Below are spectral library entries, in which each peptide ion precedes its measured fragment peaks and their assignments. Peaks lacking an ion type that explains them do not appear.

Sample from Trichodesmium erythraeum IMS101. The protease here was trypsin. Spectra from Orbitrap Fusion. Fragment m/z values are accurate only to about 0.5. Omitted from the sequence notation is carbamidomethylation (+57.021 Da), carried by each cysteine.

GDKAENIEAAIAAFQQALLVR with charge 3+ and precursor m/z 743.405
moz = 175.2 abundance = 42 ion = y1
moz = 274.2 abundance = 33 ion = y2
moz = 387.3 abundance = 37 ion = y3
moz = 429.2 abundance = 26 ion = b8^2
moz = 500.3 abundance = 50 ion = y4 or b10^2
moz = 571.4 abundance = 76 ion = y5
moz = 572.4 abundance = 33 ion = y5 M+1
moz = 699.5 abundance = 76 ion = y6
moz = 728.3 abundance = 28 ion = b7
moz = 827.5 abundance = 100 ion = y7
moz = 828.5 abundance = 52 ion = y7 M+1
moz = 857.3 abundance = 58 ion = b8
moz = 858.3 abundance = 28 ion = b8 M+1
moz = 928.4 abundance = 28 ion = b9
moz = 974.6 abundance = 73 ion = y8
moz = 999.5 abundance = 56 ion = b10
moz = 1045.6 abundance = 76 ion = y9
moz = 1116.6 abundance = 72 ion = y10
Match probability: 99%